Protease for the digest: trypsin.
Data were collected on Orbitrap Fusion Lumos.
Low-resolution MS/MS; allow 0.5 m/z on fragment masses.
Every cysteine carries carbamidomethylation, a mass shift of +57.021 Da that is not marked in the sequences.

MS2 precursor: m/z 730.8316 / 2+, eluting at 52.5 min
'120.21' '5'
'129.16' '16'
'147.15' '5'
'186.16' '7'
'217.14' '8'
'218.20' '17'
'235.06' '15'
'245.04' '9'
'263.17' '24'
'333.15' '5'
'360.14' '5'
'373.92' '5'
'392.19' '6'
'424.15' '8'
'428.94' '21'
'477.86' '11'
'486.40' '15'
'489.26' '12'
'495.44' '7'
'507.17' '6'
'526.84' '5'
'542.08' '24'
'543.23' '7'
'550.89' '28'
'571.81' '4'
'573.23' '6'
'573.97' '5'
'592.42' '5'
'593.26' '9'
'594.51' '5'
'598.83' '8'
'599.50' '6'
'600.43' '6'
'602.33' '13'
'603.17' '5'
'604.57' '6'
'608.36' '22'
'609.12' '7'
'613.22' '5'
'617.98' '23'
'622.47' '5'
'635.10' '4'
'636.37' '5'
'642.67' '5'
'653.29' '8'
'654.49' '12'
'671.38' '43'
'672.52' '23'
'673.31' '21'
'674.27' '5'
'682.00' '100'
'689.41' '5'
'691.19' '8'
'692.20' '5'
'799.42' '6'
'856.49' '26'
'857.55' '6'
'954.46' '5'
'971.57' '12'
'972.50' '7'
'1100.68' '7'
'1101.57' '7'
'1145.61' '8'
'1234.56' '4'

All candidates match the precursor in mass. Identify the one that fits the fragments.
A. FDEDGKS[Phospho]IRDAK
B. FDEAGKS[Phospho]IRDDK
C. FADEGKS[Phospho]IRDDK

Answer: A, FDEDGKS[Phospho]IRDAK. Matches (b and y ions) = 15 for A, 6 for B and 3 for C.

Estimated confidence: 0.99
Labelled peaks:
- 147.15: y(1) +K
- 218.20: y(2) +A
- 333.15: y(3) +D
- 602.33: y(5) +IR
- 263.17: b(2) +FD
- 392.19: b(3) +E
- 507.17: b(4) +D
- 129.16: y(1)-H2O
- 671.38: y(6)-H3PO4
- 799.42: y(7)-H3PO4
- 856.49: y(8)-H3PO4
- 428.94: y(8)-H3PO4(2+)
- 971.57: y(9)-H3PO4
- 486.40: y(9)-H3PO4(2+)
- 1100.68: y(10)-H3PO4
- 550.89: y(10)-H3PO4(2+)
- 608.36: y(11)-H3PO4(2+)
- 245.04: b(2)-H2O
- 1145.61: b(10)-H3PO4
- 573.23: b(10)-H3PO4(2+)
- 235.06: a(2)
- 477.86: y(8)(2+) or b(8)-H2O(2+)
- 489.26: y(4) or b(4)-H2O
- 682.00: precursor-H3PO4(2+)
- 603.17: y(5) 13C
- 672.52: y(6)-H3PO4 13C
- 857.55: y(8)-H3PO4 13C